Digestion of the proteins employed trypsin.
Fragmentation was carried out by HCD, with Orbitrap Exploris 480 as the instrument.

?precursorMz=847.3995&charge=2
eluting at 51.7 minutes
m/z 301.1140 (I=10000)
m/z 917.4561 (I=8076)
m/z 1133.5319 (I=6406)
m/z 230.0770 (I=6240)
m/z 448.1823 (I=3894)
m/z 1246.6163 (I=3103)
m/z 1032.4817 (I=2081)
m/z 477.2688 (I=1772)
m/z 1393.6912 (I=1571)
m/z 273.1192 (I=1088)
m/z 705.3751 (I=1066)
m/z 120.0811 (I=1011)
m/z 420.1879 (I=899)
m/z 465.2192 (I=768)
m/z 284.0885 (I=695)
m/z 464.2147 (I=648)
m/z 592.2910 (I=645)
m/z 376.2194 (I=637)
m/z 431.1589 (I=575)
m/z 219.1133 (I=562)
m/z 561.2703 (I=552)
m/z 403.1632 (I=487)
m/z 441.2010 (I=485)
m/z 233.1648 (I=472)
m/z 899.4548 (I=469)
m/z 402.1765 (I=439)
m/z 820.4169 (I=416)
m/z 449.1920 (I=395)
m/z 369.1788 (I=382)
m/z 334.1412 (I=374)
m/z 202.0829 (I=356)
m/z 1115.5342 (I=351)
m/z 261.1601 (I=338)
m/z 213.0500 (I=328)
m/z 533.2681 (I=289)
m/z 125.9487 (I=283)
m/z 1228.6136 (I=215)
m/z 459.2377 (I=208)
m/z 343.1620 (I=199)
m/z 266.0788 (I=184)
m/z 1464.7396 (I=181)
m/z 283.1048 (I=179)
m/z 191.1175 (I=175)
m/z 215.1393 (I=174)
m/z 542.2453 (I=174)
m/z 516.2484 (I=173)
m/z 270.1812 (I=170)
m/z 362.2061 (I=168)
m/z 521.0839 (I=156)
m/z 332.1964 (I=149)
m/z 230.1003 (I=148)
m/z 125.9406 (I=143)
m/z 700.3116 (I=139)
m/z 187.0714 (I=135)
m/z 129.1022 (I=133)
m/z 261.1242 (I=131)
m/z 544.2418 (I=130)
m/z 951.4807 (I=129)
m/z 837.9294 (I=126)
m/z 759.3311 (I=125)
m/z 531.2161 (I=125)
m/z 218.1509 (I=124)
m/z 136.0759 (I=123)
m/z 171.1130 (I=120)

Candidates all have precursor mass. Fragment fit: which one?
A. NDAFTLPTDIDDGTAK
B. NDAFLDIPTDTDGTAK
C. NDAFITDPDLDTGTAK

Answer: C

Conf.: very strong
Annotated peaks: b3 301.1140, y9 917.4561, y11 1133.5319, b2 230.0770, b4 448.1823, y12 1246.6163, y10 1032.4817, y5 477.2688, y13 1393.6912, a3 273.1192, y7 705.3751, imm(F) 120.0811, a4 420.1879, b3-NH3 284.0885, y6 592.2910, y4 376.2194, b4-NH3 431.1589, internal AF 219.1133, b5 561.2703, internal DPDL 441.2010, internal FI-CO 233.1648, y9-H2O 899.4548, y8 820.4169, internal DAF 334.1412, a2 202.0829, y11-H2O 1115.5342, internal FI 261.1601, b2-NH3 213.0500, a5 533.2681, y12-H2O 1228.6136, y9 2+ 459.2377, y14 1464.7396, b3-H2O 283.1048, internal AF-CO 191.1175, internal IT 215.1393, internal PDLDT 542.2453, internal FIT 362.2061, internal AFI 332.1964, internal DA 187.0714, y1-H2O 129.1022, b5-NH3 544.2418, b7-H2O 759.3311, y2 218.1509